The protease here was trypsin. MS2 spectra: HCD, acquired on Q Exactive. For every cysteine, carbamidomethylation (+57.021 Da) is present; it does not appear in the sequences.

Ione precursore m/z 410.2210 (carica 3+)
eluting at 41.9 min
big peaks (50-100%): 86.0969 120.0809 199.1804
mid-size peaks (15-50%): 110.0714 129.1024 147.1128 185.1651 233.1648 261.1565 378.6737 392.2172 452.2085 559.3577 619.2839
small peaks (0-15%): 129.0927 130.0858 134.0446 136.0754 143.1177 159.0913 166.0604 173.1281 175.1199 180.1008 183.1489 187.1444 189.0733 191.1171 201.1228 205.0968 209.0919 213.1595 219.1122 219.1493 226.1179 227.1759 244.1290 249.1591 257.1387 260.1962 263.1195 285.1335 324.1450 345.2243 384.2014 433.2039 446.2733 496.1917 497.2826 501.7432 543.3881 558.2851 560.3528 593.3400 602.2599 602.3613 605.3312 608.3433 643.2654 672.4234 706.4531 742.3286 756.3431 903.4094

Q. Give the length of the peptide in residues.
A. Length: 10 residues.

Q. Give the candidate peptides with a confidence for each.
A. LLVFHWGDNK
Confidence in the match: 0.99

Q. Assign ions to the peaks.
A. y1 at 147.11, y2 at 261.16, y4 at 433.20, y5 at 619.28, y6 at 756.34, y6 2+ at 378.67, y7 at 903.41, y7 2+ at 452.21, y8 2+ at 501.74, y9 2+ at 558.29, b2 at 227.18, y1-H2O at 129.10, y1-NH3 at 130.09, y2-NH3 at 244.13, y5-NH3 at 602.26, a2 at 199.18, int(LV-CO) at 185.17, int(LV) at 213.16, int(FH-CO) at 257.14, int(FH) at 285.13, int(HW) at 324.15, int(VFH) at 384.20, int(HWGD) at 496.19, immonium L/I at 86.10, immonium H at 110.07, immonium F at 120.08, immonium W at 159.09

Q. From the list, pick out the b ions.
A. b2.

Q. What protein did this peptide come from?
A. DNA damage-binding protein 1 (PSYICH_LOCUS14499, A0A9P0GG15), residues 853 to 862.

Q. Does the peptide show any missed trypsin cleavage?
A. The peptide contains none.

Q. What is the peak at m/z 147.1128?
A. m/z 147.1128 is identified as y1, representing the last residue (K), charge 1+.